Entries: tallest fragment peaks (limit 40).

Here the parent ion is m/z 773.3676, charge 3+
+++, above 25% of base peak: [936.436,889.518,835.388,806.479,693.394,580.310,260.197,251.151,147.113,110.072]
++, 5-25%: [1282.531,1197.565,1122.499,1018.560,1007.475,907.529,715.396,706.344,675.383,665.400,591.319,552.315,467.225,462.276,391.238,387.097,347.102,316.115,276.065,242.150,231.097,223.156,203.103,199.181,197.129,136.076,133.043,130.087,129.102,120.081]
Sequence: HLSELLLTEC(+57.02)DATEDEAMLK (confidence 99%)
Theoretical neutral mass: 2317.0818 Da
Mass error: -0.3 ppm
Explained intensity: 89%
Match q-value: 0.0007
Fragment ions: 147.113 = y(1); 260.197 = y(2); 391.238 = y(3); 462.276 = y(4); 591.319 = y(5); 706.344 = y(6); 835.388 = y(7); 936.436 = y(8); 1007.475 = y(9); 1122.499 = y(10); 1282.531 = y(11); 251.151 = b(2); 467.225 = b(4); 580.310 = b(5); 693.394 = b(6); 806.479 = b(7); 907.529 = b(8); 129.102 = y(1)-H2O; 130.087 = y(1)-NH3; 675.383 = b(6)-H2O; 889.518 = b(8)-H2O; 1018.560 = b(9)-H2O; 223.156 = a(2); 552.315 = a(5); 665.400 = a(6); 203.103 = internal TE-CO; 231.097 = internal TE; 276.065 = internal C(+57.02)D; 316.115 = internal DEA; 347.102 = internal C(+57.02)DA; 110.072 = imm H; 133.043 = imm C(cam)

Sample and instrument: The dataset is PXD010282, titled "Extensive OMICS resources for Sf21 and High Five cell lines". The study covers Spodoptera frugiperda and Trichoplusia ni. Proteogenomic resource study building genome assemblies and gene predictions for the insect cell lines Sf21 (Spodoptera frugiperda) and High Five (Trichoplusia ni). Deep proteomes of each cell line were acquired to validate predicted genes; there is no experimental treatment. Conditions of this sample: strain: Sf21; material: cells; extract: tryptic peptides, high pH reversed-phase prefractionated; method: MaxQuant Andromeda peak list, HCD FTMS. The digestion used trypsin. Multiply charged fragments may be listed at their singly charged m/z, since the data were charge-deconvoluted.